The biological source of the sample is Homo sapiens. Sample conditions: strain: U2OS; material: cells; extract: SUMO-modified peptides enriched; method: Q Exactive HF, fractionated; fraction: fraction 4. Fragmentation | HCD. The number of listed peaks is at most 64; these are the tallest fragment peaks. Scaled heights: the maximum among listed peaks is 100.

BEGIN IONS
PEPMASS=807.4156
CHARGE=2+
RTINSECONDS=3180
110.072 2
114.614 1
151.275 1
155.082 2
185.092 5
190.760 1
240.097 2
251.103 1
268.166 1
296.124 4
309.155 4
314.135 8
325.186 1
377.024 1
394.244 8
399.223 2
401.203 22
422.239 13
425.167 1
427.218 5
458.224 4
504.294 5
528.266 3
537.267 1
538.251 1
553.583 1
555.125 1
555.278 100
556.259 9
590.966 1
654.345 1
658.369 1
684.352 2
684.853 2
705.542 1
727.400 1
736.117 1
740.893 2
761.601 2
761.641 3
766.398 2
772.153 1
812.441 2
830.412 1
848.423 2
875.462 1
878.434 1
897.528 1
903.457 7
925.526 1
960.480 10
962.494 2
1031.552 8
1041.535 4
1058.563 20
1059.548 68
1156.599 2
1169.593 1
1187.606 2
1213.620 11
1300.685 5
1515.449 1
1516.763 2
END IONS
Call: PSELEPLHGVPGPGLD - 0.99
Modifications: none | Molecular formula: C72H112N18O24 | Calculated mass: 1612.8097 Da | Precursor error: +4.3 ppm | Cleavages seen: 13 of 15 | Protein match: Atrophin-1 (ATN1, P54259) | Neutral mass: 1612.817 Da | Order not shown by the fragments: P6-L7, P13-G14
What each peak is:
110.072	Imm-H
155.082	PG internal
185.092	b2
268.166	PGL internal
296.124	b3-H2O
309.155	PGPG internal
314.135	b3
325.186	GPGL internal
399.223	a4
401.203	y4
422.239	PGPGL internal
427.218	b4
458.224	y5
504.294	PLHGV internal
528.266	a5
537.267	y6-H2O
538.251	b5-H2O
555.278	y6
556.259	b5
654.345	y7
684.352	b14++
684.853	b14++ iso1
740.893	b15++
766.398	b7
830.412	y9-H2O
848.423	y9
875.462	a8
903.457	b8
960.480	b9
1031.552	a10
1041.535	b10-H2O
1058.563	y11
1059.548	b10
1156.599	b11
1169.593	y12-H2O
1187.606	y12
1213.620	b12
1300.685	y13
1516.763	y15